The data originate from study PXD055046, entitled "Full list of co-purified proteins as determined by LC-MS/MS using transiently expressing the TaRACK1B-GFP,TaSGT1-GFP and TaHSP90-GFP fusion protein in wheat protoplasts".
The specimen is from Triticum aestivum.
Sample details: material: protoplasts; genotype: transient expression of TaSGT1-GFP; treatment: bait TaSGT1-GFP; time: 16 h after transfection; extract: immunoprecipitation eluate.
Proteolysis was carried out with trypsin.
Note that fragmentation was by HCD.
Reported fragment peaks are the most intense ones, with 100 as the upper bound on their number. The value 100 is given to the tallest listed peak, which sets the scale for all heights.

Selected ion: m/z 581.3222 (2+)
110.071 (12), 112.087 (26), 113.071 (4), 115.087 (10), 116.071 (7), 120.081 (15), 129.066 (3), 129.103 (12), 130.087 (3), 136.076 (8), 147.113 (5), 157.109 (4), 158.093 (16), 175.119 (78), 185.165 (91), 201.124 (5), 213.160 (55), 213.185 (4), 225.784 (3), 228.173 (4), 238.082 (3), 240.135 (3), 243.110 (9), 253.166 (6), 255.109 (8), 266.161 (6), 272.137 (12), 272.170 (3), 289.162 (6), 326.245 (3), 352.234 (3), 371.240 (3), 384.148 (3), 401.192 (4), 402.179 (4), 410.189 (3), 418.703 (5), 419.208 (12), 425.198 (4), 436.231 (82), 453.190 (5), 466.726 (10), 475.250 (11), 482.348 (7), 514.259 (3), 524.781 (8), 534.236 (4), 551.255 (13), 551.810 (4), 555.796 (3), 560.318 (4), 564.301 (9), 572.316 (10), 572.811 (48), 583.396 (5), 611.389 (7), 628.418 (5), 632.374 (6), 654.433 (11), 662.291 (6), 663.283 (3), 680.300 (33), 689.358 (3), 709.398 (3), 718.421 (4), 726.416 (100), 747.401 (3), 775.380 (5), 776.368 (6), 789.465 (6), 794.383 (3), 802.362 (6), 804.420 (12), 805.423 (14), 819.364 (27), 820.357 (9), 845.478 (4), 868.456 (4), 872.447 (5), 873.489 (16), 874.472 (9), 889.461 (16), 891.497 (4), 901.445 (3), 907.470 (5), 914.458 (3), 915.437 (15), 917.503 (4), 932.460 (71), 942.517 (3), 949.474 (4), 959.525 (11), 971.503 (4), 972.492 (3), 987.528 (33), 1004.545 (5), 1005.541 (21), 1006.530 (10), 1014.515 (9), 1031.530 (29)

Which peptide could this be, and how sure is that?
IVIREDFNR
Match confidence: 99%

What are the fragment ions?
112.087,imm R-NH3
120.081,imm F
157.109,y1-H2O
158.093,y1-NH3
175.119,y1
185.165,a2
213.160,b2
272.137,y2-NH3
289.162,y2
326.245,b3
410.189,y6-NH3++
418.703,y6++
419.208,y3-NH3
436.231,y3
475.250,y7++
482.348,b4
514.259,internal-IRED
524.781,y8++
534.236,y4-NH3
551.255,y4
572.316,precursor-H2O++
572.811,precursor-NH3++
583.396,a5
611.389,b5
662.291,y5-H2O
680.300,y5
726.416,b6
873.489,b7
932.460,y7-NH3
987.528,b8
1031.530,y8-NH3
Looks chimeric with: AGNLGDSVTVAR/2 at m/z 580.31, with b2 129.066, b3 243.110, y6 632.374, y7 747.401, y8 804.420, b10 914.458, y9 917.503